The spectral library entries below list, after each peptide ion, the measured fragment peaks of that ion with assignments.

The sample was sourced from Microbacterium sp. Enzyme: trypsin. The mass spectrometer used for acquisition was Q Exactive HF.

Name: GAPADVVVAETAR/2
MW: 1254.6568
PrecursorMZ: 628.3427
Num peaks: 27
110.072 22
115.087 13
129.102 74
136.076 37
141.103 49 AP-CO internal
147.113 15
160.100 11
169.097 34 AP internal
175.119 79 y1
218.150 16
242.149 12
244.167 22
277.154 11
284.124 94 PAD internal
347.203 12 y3
355.199 22
383.193 56 PADV internal
441.249 35
547.288 47 y5
598.389 13
610.366 13
646.348 75 y6
745.418 100 y7
844.488 18 y8
959.511 80 y9
1030.550 21 y10
1127.595 14 y11
Certainty: highly likely, 90%

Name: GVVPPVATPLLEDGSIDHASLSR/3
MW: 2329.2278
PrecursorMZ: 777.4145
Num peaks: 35
169.097 12
169.134 83 VP-CO internal
171.113 21 VA internal
175.119 50 y1
183.149 16 PL-CO internal
185.165 14
195.113 18 PP internal
197.129 75 VP internal
211.144 56 PL internal
213.159 12
235.119 37
238.152 14 b3-H2O
254.147 12
256.167 33 b3
268.165 45 PVA internal
294.182 50 VPP internal
365.218 49 PPVA internal
369.212 19 PVAT internal
448.253 14
462.268 37 y4
466.265 80 PPVAT internal
533.306 52 y5
670.362 100 y6
676.399 17
785.383 71 y7
786.399 19
789.490 19
898.470 15 y8
918.523 13
1033.571 13
1042.530 61 y10
1157.557 38 y11
1286.598 23 y12
1609.817 37 y15
1610.805 59
Certainty: almost certain, 99%